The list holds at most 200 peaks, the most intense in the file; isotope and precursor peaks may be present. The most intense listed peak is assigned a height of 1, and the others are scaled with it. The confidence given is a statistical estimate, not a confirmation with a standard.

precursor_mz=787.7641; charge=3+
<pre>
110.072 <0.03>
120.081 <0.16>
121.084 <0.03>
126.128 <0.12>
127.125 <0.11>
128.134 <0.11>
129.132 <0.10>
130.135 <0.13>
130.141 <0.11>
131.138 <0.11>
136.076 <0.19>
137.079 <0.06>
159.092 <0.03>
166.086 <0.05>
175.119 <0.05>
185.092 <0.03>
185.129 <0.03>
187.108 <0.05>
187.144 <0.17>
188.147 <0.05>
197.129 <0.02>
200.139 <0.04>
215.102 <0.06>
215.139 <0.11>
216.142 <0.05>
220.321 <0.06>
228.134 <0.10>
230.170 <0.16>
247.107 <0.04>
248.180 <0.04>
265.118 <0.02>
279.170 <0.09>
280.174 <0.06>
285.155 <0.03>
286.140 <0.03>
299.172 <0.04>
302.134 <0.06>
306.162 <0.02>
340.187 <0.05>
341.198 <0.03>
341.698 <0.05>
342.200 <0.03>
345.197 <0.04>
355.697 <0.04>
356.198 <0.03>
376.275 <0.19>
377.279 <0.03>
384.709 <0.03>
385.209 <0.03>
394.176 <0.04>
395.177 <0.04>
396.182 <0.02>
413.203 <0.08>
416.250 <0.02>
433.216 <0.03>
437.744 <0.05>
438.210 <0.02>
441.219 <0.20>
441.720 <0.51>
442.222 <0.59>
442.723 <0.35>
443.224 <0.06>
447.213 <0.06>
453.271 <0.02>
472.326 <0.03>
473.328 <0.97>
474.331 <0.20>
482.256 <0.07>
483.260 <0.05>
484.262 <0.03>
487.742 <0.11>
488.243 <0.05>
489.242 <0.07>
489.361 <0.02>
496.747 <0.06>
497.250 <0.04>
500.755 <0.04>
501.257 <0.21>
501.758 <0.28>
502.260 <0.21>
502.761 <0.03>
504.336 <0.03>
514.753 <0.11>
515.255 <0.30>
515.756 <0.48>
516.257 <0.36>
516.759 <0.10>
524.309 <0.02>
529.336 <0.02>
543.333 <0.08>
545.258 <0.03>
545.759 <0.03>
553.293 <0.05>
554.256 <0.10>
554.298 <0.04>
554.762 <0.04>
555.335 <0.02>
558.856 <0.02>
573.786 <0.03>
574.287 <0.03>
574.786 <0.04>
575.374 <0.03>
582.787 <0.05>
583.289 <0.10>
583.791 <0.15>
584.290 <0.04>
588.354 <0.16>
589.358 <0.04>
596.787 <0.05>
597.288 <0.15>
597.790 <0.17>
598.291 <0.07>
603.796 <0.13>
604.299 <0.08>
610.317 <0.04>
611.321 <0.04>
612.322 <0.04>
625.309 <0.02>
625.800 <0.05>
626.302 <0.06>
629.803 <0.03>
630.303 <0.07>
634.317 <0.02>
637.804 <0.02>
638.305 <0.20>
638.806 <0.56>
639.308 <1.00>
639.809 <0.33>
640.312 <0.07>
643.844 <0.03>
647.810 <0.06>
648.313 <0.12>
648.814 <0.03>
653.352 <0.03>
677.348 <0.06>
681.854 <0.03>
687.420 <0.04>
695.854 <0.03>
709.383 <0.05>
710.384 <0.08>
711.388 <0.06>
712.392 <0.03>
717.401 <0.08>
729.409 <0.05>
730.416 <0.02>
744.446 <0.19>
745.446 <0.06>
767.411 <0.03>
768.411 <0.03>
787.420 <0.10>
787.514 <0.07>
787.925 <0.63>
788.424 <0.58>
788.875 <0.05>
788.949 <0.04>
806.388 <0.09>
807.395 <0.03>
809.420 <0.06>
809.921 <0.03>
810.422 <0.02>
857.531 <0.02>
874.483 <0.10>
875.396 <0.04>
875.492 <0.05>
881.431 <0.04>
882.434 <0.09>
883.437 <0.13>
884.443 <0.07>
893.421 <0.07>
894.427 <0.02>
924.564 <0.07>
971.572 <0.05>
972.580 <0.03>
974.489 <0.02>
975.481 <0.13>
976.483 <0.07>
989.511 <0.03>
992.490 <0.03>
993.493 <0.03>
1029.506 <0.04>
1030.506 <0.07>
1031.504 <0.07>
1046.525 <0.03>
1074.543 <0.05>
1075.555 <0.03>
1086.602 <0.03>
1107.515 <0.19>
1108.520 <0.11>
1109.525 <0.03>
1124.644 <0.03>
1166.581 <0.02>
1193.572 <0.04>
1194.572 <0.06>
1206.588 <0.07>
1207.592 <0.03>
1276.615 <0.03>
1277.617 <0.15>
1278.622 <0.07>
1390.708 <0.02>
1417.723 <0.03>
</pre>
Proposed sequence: (tmt)-ANFDESVDVAINLGVDPK(tmt) (0.99)
Mass error: +3.2 ppm; Share of listed intensity explained: 23%; Bonds covered: 14 of 17; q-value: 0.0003; Taxon: Oceanidesulfovibrio marinus; Residues whose order the peaks leave open: A1-D4
Peak assignments:
m/z 473.328: y2
m/z 474.331: y2 13C
m/z 744.446: y5
m/z 376.275: y1
m/z 1107.515: b8
m/z 230.170: cleaved tag
m/z 120.081: imm. F
m/z 588.354: y3
m/z 1277.617: b10
m/z 130.135: reporter
m/z 126.128: reporter
m/z 130.141: reporter
m/z 131.138: reporter
m/z 1108.520: b8 13C
m/z 128.134: reporter
m/z 127.125: reporter
m/z 129.132: reporter
m/z 806.388: b5
m/z 893.421: b6
m/z 1278.622: b10 13C
m/z 1206.588: b9
m/z 677.348: b4
m/z 745.446: y5 13C
m/z 302.134: internal SVD
m/z 971.572: y7
m/z 687.420: y4
m/z 589.358: y3 13C
m/z 299.172: internal AIN
m/z 992.490: b7
m/z 286.140: internal DVA
m/z 1207.592: b9 13C
m/z 807.395: b5 13C
m/z 121.084: imm. F 13C
m/z 385.209: internal VDVA
m/z 993.493: b7 13C
m/z 377.279: y1 13C
m/z 1109.525: b8 13C2
m/z 285.155: internal NLG
m/z 972.580: y7 13C
m/z 857.531: y6
m/z 894.427: b6 13C
m/z 974.489: b7-H2O
m/z 1390.708: b11

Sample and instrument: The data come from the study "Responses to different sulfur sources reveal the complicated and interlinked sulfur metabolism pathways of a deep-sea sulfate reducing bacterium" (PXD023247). The sample comes from Oceanidesulfovibrio marinus. Experimental condition: run type: fraction series; strain: CS1; material: cells. Proteins were subjected to digestion with trypsin. Fragmentation was carried out by HCD, with Q Exactive Plus as the instrument.